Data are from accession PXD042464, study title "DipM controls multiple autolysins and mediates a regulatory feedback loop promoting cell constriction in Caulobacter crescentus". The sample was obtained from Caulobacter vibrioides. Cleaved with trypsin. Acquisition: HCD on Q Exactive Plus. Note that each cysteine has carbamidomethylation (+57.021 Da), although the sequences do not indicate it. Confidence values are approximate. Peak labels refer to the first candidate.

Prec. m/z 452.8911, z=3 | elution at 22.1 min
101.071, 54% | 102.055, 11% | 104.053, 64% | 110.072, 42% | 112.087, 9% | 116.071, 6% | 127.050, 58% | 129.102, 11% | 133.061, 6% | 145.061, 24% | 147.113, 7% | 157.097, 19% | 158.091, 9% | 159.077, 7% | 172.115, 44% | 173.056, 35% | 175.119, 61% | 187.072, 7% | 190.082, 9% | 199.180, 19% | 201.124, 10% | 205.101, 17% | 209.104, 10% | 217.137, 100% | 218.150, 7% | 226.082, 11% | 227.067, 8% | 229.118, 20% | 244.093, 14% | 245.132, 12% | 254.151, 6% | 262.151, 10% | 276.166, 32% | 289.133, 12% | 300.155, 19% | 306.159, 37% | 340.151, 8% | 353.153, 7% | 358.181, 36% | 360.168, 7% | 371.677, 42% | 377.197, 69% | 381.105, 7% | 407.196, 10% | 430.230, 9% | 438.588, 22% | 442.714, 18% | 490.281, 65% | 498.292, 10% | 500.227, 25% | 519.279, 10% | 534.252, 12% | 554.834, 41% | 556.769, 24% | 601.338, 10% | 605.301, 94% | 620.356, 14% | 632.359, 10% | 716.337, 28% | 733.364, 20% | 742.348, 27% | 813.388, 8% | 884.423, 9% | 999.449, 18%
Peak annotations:
217.14: a2
104.05: Imm-M
175.12: y1
110.07: Imm-H
371.68: y6 2+
276.17: y2
742.35: y6
500.23: y9 2+
556.77: y10 2+
229.12: internal-ID
300.16: internal-IDA
999.45: y9
442.71: y8 2+
534.25: y4
245.13: b2
102.06: Imm-E
201.12: internal-ID-CO
209.10: internal-AH
407.20: y7 2+
158.09: y1-NH3
884.42: y8
112.09: Imm-R-NH3
813.39: y7
187.07: internal-DA
159.08: internal-DA-CO
Plausible peptides:
1. MLIDAAHAEETR 0.99
Modifications: none; Elemental formula: C56H93N17O20S; Cleavages seen: 8 of 11; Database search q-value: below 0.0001; Source protein: Ribonuclease E (rne, A0A0H3CAR6)